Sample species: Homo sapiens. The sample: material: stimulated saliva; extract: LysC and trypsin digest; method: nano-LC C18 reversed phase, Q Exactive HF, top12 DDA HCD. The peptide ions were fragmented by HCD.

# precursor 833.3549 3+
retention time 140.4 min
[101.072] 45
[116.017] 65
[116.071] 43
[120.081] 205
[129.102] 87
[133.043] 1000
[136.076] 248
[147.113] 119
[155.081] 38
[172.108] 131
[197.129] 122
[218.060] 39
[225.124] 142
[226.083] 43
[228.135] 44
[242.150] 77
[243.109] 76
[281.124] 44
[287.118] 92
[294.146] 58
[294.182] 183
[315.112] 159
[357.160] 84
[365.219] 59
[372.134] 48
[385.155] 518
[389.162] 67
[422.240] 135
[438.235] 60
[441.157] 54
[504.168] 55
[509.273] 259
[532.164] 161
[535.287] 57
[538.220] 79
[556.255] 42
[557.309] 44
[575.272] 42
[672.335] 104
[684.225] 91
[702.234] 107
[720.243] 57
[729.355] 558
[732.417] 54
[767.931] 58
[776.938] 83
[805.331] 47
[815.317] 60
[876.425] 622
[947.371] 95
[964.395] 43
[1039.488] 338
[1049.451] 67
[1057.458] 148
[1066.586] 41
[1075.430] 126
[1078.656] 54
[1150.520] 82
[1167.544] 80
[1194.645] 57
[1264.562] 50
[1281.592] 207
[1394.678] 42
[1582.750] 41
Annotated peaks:
  101.072 immonium Q
  120.081 immonium F
  129.102 y1-H2O
  133.043 immonium C(cam)
  136.076 immonium Y
  147.113 y1
  155.081 PG internal
  197.129 a2
  218.060 GC[+57.0215] internal
  225.124 b2
  228.135 LN internal
  243.109 NQ internal
  294.182 y2
  315.112 C[+57.0215]PG internal
  357.160 a3
  365.219 y3
  372.134 PGC[+57.0215]G internal
  385.155 b3
  422.240 y4
  509.273 y5
  532.164 PGC[+57.0215]GC[+57.0215] internal
  575.272 y10-H2O++
  672.335 y6
  729.355 y7
  876.425 y8
  1039.488 y9
  1057.458 y19++
  1150.520 y10-NH3
  1167.544 y10
  1264.562 y11-NH3
  1281.592 y11
  1394.678 y12
  1582.750 y14
Peptide call: [-17.0265]-QLC[+57.0215]PGC[+57.0215]GC[+57.0215]STLNQYFGYSGAFK [very likely, 90%]
Theoretical neutral mass: 2497.0501 Da; Precursor error: -2.9 ppm; Matched intensity: 75%; Backbone bonds with an ion: 15 of 21; Protein: Serotransferrin (TF, P02787); Protein positions: 191-212; Protein's organism: Homo sapiens; Residues whose order the peaks leave open: Q1-L2, P4-C8, S9-T10